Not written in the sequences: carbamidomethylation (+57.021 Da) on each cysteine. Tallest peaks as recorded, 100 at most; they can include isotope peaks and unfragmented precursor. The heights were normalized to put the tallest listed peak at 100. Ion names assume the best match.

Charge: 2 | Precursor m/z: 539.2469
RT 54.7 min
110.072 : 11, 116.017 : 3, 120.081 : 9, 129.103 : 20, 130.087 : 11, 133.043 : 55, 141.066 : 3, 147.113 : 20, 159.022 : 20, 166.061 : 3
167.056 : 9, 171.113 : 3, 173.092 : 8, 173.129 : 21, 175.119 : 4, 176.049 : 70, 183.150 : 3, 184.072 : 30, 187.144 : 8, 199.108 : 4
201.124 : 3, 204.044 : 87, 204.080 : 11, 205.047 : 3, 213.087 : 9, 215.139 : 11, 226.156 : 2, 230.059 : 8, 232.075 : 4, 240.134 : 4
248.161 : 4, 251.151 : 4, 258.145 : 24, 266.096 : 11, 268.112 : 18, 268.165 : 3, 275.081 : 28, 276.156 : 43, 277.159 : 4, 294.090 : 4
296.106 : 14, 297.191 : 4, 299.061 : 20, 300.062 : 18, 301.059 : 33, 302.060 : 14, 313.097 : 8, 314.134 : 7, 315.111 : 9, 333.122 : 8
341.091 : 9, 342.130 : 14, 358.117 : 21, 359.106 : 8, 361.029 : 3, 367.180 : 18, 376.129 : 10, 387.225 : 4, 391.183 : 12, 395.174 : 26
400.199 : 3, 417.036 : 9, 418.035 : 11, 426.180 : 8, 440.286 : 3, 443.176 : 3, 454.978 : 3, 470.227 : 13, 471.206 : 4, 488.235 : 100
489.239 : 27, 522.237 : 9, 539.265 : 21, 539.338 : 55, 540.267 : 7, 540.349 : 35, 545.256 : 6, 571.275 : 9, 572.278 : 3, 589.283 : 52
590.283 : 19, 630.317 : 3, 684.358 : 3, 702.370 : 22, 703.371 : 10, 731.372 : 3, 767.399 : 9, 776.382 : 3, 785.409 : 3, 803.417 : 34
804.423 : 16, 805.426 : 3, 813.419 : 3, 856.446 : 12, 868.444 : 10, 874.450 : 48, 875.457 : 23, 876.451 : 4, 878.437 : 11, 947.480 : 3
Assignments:
- y1-H2O+, 129.10
- y1-NH3+, 130.09
- C(cam) immonium, 133.04
- y1+, 147.11
- internal-TP-CO, 171.11
- internal-AT, 173.09
- a1+, 176.05
- internal-TI-CO, 187.14
- internal-TP, 199.11
- b1+, 204.04
- b1+ isotope, 205.05
- internal-PD, 213.09
- internal-TI, 215.14
- y2-H2O+, 258.15
- b2+, 275.08
- y2+, 276.16
- y2+ isotope, 277.16
- internal-TPD, 314.13
- internal-PDE, 342.13
- b3-H2O+, 358.12
- b3+, 376.13
- internal-ATIT, 387.23
- y3+, 391.18
- internal-TPDE, 443.18
- y4-H2O+, 470.23
- b4-H2O+, 471.21
- y4+, 488.24
- y4+ isotope, 489.24
- y5-H2O+, 571.28
- y5-H2O+ isotope, 572.28
- y5+, 589.28
- y5+ isotope, 590.28
- y6-H2O+, 684.36
- y6+, 702.37
- y6+ isotope, 703.37
- y7-H2O+, 785.41
- y7+, 803.42
- y7+ isotope, 804.42
- y7+ 2nd isotope, 805.43
- y8-H2O+, 856.45
- y8+, 874.45
- y8+ isotope, 875.46
Possible peptides:
1) (+43.01)-CATITPDEK, probability 0.99
Modified residues: carbamylation on the N-terminus | Chemical formula: C43H72N12O18S | Monoisotopic mass: 1076.4808 Da | Precursor error: -1.5 ppm | Explained intensity: 59% | Bonds covered: 8 of 8 | From protein: Isocitrate dehydrogenase [NADP] cytoplasmic (IDH1, O75874) | Organism: Homo sapiens | Order taken from the database: none

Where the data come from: Origin (species): Homo sapiens. Conditions of this sample: strain: HEK293T; material: cells; method: Q Exactive, data-dependent MS/MS. Enzyme used for proteolysis: trypsin. Fragmentation by HCD.